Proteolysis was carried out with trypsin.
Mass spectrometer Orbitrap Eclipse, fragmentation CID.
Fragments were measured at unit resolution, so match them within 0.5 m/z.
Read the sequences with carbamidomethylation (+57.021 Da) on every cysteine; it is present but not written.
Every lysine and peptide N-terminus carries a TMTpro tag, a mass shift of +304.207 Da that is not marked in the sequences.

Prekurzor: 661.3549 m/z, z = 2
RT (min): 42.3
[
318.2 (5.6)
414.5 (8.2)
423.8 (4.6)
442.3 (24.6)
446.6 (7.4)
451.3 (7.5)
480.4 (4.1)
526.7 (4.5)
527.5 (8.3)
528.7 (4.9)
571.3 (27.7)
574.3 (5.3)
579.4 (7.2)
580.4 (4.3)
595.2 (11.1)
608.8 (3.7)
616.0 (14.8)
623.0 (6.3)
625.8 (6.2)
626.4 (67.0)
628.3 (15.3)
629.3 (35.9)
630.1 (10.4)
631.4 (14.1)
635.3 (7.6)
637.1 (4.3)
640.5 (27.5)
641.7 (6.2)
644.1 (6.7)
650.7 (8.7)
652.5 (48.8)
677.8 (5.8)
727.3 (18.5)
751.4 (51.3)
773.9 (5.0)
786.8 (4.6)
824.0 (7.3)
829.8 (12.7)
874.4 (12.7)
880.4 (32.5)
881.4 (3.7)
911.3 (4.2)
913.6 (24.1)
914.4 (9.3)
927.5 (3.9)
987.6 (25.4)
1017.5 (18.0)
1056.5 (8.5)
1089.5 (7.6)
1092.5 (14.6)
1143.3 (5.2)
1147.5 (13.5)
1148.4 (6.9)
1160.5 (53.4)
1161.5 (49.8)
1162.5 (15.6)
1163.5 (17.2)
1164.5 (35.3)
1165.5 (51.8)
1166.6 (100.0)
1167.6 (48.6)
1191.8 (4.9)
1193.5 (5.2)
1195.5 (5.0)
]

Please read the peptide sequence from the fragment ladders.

A neutral mass of 1320.695 Da follows from the precursor at m/z 661.3549 with charge 2+.

Stepping through the y ions from the C-terminus, beginning from water plus a proton (19.018):
y? 595.2: +576.2 = a gap that this step does not resolve
y? 751.4: +156.2 = tentatively R, or G + V, order unknown
y? 880.4: +129.0 = E
Step from the final y ion to the whole peptide (MH+): 441.3 = H with the terminal +304.21

b ladder (N-terminus first), start = proton (1.007):
b1 442.3: +441.3 = H with the terminal +304.21
b2 571.3: +129.0 = E
b3 628.3: +57.0 = G
b4 727.3: +99.0 = V
b5 874.4: +147.1 = F
b6 987.6: +113.2 = L/I
b7 1147.5: +159.9 = C(+57.02)
Between the last b ion and the whole peptide (MH+ - H2O): 156.2 = R

The matching peptide is HEGVFICR; 1320.693 Da is its calculated mass. The ladders do not distinguish L from I.

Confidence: 0.99
Peak labels: y4 (595.2); y6 (751.4); y7 (880.4); b1 (442.3); b2 (571.3); b3 (628.3); b4 (727.3); b5 (874.4); b6 (987.6); b7 (1147.5); y2-17 (318.2); precursor-18^2 (652.5); y7 M+1 (881.4); b7 M+1 (1148.4)